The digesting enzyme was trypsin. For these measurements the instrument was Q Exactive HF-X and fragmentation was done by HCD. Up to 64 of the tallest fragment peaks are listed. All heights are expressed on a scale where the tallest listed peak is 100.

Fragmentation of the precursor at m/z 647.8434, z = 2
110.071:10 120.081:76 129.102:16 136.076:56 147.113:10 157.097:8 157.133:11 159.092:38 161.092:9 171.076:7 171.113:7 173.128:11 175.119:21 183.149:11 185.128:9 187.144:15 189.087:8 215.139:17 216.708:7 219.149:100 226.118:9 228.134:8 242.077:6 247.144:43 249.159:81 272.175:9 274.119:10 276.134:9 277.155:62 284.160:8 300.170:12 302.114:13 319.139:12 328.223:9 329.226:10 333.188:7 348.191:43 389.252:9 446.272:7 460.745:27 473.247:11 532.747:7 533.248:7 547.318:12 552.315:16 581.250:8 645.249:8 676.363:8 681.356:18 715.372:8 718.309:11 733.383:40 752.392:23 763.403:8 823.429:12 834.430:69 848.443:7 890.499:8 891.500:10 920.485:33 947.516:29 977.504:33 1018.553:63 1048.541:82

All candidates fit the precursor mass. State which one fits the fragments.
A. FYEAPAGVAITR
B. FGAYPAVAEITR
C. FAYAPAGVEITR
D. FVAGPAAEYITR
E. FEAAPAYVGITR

D.

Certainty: 99%
Fragment assignments: {"a2": 219.149, "y10": 1048.541, "int(YI-CO)": 249.159, "F immonium": 120.081, "int(YI)": 277.155, "Y immonium": 136.076, "b2": 247.144, "y8": 920.485, "y9": 977.504, "y8(2+)": 460.745, "y6": 752.392, "y1": 175.119, "y5": 681.356, "int(IT)": 215.139, "y4": 552.315, "int(IT-CO)": 187.144, "y7": 823.429, "b3-H2O": 300.170, "y3": 389.252, "int(AGP)": 226.118, "int(VAG)": 228.134, "int(VA)": 171.113}